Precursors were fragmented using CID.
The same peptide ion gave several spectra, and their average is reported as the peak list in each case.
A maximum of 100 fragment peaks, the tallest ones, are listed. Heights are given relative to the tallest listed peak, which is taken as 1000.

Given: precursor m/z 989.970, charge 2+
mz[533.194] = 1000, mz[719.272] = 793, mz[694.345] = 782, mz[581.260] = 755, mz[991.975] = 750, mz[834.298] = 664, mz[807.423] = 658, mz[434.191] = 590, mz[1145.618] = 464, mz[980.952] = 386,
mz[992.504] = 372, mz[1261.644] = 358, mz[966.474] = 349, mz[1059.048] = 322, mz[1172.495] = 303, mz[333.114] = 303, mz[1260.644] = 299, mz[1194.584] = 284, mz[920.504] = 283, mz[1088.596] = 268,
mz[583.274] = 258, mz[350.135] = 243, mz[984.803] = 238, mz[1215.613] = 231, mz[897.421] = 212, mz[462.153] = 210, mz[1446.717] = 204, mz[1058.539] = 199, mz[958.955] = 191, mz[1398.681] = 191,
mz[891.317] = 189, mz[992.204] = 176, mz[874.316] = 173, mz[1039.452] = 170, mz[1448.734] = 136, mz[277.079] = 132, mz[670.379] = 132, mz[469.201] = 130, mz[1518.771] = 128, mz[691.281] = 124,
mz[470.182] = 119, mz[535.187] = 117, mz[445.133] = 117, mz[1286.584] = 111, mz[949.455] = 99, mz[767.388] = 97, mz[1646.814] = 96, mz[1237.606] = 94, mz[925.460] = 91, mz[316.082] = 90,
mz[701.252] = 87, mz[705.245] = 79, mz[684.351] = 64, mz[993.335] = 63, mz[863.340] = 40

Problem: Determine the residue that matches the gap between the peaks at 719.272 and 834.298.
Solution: Peak-to-peak difference 115.026; matches aspartate (D), residue mass 115.027.

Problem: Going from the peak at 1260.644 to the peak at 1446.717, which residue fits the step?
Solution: The two peaks differ by 186.073; this matches tryptophan (W), residue mass 186.079.

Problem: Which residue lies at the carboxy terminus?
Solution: R, arginine.

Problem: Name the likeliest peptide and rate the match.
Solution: GQM(ox)EAWDGPALLLFSDGR [0.99]

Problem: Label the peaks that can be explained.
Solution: 533.19 (b5), 719.27 (b6), 694.35 (y6), 581.26 (y5), 834.30 (b7), 807.42 (y7), 434.19 (y4), 1145.62 (y11), 980.95 (p-H2O(2+)), 1261.64 (y12 isotope), 1172.50 (b11), 333.11 (b3), 1260.64 (y12), 920.50 (y8), 1088.60 (y10), 350.14 (int(FSD)), 897.42 (y16(2+)), 462.15 (b4), 1446.72 (y13), 891.32 (b8), 277.08 (int(M(ox)E)), 469.20 (b5-CH4SO), 691.28 (a6), 445.13 (b4-NH3), 1646.81 (y15), 701.25 (b6-H2O)

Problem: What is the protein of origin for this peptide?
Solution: Ferredoxin-dependent glutamate synthase, chloroplastic (GLSF, P23225), residues 423 to 440.